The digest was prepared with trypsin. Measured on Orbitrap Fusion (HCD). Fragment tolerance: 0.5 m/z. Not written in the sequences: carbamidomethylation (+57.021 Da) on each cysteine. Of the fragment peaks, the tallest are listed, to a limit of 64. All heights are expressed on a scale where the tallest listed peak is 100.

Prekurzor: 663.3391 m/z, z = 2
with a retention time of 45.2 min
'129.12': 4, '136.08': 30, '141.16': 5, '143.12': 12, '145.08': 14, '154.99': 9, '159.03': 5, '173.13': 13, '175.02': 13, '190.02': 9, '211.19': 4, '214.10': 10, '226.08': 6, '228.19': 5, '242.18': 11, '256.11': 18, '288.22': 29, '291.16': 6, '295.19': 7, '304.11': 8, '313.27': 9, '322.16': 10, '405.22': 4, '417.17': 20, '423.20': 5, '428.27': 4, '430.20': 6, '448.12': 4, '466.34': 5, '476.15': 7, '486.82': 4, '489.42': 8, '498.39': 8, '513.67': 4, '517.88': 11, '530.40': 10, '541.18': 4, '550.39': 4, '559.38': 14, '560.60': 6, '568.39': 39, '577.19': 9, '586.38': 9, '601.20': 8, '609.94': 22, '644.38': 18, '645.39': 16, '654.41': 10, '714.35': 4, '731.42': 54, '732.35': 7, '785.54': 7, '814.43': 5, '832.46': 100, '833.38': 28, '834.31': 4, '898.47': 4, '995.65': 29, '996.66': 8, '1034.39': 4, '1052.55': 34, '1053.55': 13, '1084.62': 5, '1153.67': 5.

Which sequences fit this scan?
1. ATTGYTSNLELR: 99%

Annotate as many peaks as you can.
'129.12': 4 [n/a], '136.08': 30 [immonium Y], '141.16': 5 [n/a], '143.12': 12 [n/a], '145.08': 14 [a2], '154.99': 9 [b2-H2O], '159.03': 5 [n/a], '173.13': 13 [b2], '175.02': 13 [y1], '190.02': 9 [n/a], '211.19': 4 [n/a], '214.10': 10 [n/a], '226.08': 6 [n/a], '228.19': 5 [n/a], '242.18': 11 [n/a], '256.11': 18 [b3-H2O], '288.22': 29 [y2], '291.16': 6 [n/a], '295.19': 7 [n/a], '304.11': 8 [n/a], '313.27': 9 [b4-H2O], '322.16': 10 [n/a], '405.22': 4 [n/a], '417.17': 20 [y3], '423.20': 5 [n/a], '428.27': 4 [n/a], '430.20': 6 [n/a], '448.12': 4 [n/a], '466.34': 5 [a5], '476.15': 7 [b5-H2O], '486.82': 4 [n/a], '489.42': 8 [n/a], '498.39': 8 [y8 2+], '513.67': 4 [n/a], '517.88': 11 [y9-H2O 2+], '530.40': 10 [y4], '541.18': 4 [n/a], '550.39': 4 [n/a], '559.38': 14 [n/a], '560.60': 6 [n/a], '568.39': 39 [y10-H2O 2+], '577.19': 9 [b6-H2O or y10 2+], '586.38': 9 [n/a], '601.20': 8 [n/a], '609.94': 22 [n/a], '644.38': 18 [y5], '645.39': 16 [n/a], '654.41': 10 [p-H2O 2+], '714.35': 4 [y6-NH3], '731.42': 54 [y6], '732.35': 7 [y6 isotope], '785.54': 7 [n/a], '814.43': 5 [y7-H2O], '832.46': 100 [y7], '833.38': 28 [y7 isotope], '834.31': 4 [n/a], '898.47': 4 [n/a], '995.65': 29 [y8], '996.66': 8 [y8 isotope], '1034.39': 4 [n/a], '1052.55': 34 [y9], '1053.55': 13 [y9 isotope], '1084.62': 5 [n/a], '1153.67': 5 [y10].

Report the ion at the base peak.
The identity of the m/z 832.46 peak is y7: the last 7 residues (TSNLELR), charge 1+.

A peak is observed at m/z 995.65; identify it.
For m/z 995.65, the assignment is y8: the last 8 residues (YTSNLELR), charge 1+.

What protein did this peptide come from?
Efflux transporter outer membrane subunit (N4G62_03785, A0ABU5LMJ6, Sphingomonas sanguinis), residues 202 to 213.

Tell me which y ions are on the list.
y1, y2, y3, y4, y5, y6, y7, y8, y9 and y10.